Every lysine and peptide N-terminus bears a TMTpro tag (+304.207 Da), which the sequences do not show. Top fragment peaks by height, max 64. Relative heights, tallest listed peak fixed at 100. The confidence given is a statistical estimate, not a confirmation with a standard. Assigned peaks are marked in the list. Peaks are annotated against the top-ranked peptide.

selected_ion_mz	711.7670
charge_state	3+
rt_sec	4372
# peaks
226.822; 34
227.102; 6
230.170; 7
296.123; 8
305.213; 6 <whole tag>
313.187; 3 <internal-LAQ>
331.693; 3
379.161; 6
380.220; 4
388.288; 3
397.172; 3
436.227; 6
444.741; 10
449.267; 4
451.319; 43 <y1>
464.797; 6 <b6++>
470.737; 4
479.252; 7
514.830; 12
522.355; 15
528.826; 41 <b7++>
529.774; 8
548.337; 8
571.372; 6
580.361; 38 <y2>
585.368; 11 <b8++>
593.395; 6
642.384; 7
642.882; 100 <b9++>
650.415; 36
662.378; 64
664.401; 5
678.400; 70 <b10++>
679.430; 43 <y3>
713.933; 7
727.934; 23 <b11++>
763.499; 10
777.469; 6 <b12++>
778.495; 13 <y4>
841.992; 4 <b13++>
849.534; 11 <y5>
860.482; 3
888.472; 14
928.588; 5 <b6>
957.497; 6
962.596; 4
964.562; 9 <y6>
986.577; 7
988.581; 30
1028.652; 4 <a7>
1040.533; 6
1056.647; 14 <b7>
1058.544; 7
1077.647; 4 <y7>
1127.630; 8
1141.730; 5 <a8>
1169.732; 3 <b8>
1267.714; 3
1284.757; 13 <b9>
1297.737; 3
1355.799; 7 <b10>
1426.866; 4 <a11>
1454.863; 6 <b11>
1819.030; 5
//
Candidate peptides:
1) RPVSLAQIDAVVEK: 99%
Modifications: only the fixed ones
Cleavages seen: 8 of 13
Organism: Bdellovibrio bacteriovorus
Observed mass: 2132.279 Da
Residues whose order the peaks leave open: R1-A6

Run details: The sample originates from Bdellovibrio bacteriovorus HD100. Sample details: strain: HD100 and K-12 MG1655; material: cell pellet; genotype: wild type; medium: Ca/HEPES buffer. The proteins had been digested by trypsin. MS/MS acquired on Orbitrap Fusion Lumos.